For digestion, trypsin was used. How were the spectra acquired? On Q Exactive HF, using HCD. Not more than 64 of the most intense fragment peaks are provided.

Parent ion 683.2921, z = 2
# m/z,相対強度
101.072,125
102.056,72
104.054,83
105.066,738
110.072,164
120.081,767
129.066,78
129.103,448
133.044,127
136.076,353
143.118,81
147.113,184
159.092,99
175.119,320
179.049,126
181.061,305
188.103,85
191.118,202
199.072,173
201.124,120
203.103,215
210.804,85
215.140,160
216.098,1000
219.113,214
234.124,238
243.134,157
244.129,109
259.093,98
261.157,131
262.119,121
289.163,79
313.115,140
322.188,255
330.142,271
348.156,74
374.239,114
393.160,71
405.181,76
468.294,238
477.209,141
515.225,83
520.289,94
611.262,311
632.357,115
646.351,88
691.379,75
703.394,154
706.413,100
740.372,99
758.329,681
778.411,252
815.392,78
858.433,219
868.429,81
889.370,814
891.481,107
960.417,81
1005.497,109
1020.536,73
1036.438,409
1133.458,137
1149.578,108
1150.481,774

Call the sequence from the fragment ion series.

Since the precursor at m/z 683.2921 has charge 2+, its neutral mass is 1364.570 Da.

y series, reading in from the C-terminus, initial value water plus a proton (19.018):
y1 175.119: +156.101 = R
y2 322.188: +147.069 = F
y4 611.262: +289.074 = possibly C(+57.02) + E
y5 758.329: +147.067 = F
y6 889.370: +131.041 = M
y7 1036.438: +147.068 = F
y8 1150.481: +114.043 = N
Final y -> MH+: 215.10 = possibly N + T, or Q + S

The b ladder begins at 1.007 (a proton) and is read from the N-terminus:
b2 216.098: +215.091 = possibly N + T, or Q + S
b3 330.142: +114.044 = N
b4 477.209: +147.067 = F

From these steps alone: (215.091 Da)NFMF(289.074 Da)FR.

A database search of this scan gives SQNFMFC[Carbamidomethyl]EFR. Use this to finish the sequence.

Gap 215.091 -> SQ (215.091)
Gap 289.074 -> C[Carbamidomethyl]E (289.073)
Total: 1364.564 Da calculated, 1364.570 Da from the precursor.

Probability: 99%
Peak identities:
- 175.119: y1
- 322.188: y2
- 611.262: y4
- 758.329: y5
- 889.370: y6
- 1036.438: y7
- 1150.481: y8
- 216.098: b2
- 330.142: b3
- 477.209: b4
- 1133.458: y8-NH3
- 199.072: b2-NH3
- 313.115: b3-NH3
- 188.103: a2
- 234.124: int(NF-CO)
- 262.119: int(NF)
- 393.160: int(NFM)
- 101.072: immonium Q
- 102.056: immonium E
- 104.054: immonium M
- 120.081: immonium F
- 133.044: immonium C(cam)